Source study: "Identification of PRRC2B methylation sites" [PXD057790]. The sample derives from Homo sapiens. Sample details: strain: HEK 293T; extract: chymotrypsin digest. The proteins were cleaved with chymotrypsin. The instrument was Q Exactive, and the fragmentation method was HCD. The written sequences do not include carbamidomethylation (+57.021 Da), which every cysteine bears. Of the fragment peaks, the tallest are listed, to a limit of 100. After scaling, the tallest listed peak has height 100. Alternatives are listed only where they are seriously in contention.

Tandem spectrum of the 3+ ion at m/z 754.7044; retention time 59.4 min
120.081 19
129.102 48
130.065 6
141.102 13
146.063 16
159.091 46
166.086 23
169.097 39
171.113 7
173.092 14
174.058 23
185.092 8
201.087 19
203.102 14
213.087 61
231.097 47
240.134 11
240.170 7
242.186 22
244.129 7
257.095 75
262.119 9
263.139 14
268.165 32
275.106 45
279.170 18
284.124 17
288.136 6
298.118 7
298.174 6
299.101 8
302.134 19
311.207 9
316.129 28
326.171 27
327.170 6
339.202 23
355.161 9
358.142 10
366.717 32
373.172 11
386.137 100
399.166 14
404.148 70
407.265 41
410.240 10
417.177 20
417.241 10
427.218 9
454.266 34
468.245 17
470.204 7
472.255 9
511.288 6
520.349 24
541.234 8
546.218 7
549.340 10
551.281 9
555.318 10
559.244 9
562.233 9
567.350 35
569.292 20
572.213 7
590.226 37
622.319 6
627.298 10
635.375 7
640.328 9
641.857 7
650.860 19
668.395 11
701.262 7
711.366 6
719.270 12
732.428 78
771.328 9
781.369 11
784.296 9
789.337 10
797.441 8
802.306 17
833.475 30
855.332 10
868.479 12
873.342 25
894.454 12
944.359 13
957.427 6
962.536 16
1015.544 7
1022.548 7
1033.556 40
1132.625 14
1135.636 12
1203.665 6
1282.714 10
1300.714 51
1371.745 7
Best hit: [Acetyl]-MTEWETAAPAVAETPDIKLF [99%]
PTMs: acetylation on the N-terminus
Cleavages seen: 17 of 19
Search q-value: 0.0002
Protein match: Small ribosomal subunit protein uS7 (RPS5, P46782)
Organism: Homo sapiens
Precursor neutral mass: 2261.091 Da
Residues whose order the peaks leave open: T6-A7, A12-E13
Peaks accounted for: 120.08: immonium F | 141.10: internal AP-CO | 146.06: a1 | 159.09: immonium W | 166.09: y1 | 169.10: internal AP | 171.11: internal AV | 173.09: internal TA | 174.06: b1 | 185.09: internal PD-CO | 201.09: internal AE | 203.10: internal TE-CO | 213.09: internal PD | 231.10: internal TE | 240.13: internal AAP | 242.19: internal IK | 244.13: internal TAA | 257.10: b2-H2O | 268.17: internal PAV | 275.11: b2 | 279.17: y2 | 284.12: internal ETA-H2O | 288.14: internal EW-CO | 298.12: internal EW-H2O | 302.13: internal ETA | 316.13: internal EW | 326.17: internal PDI | 339.20: internal APAV | 366.72: y6(2+) | 373.17: internal ETAA | 386.14: b3-H2O | 399.17: internal TEW-H2O | 404.15: b3 | 407.27: y3 | 417.18: internal TEW | 417.24: y7(2+) | 427.22: internal TPDI | 454.27: internal PDIK | 468.25: internal PAVAE | 520.35: y4 | 546.22: internal TEWE | 562.23: a4 | 567.35: internal PDIKL | 569.29: internal PAVAET | 572.21: b4-H2O | 590.23: b4 | 635.38: y5 | 641.86: y12-H2O(2+) | 650.86: y12(2+) | 701.26: b5-H2O | 719.27: b5 | 732.43: y6 | 802.31: b6-H2O | 833.48: y7 | 873.34: b7-H2O | 1015.54: y9-H2O | 1033.56: y9 | 1132.63: y10 | 1203.67: y11 | 1282.71: y12-H2O | 1300.71: y12 | 1371.75: y13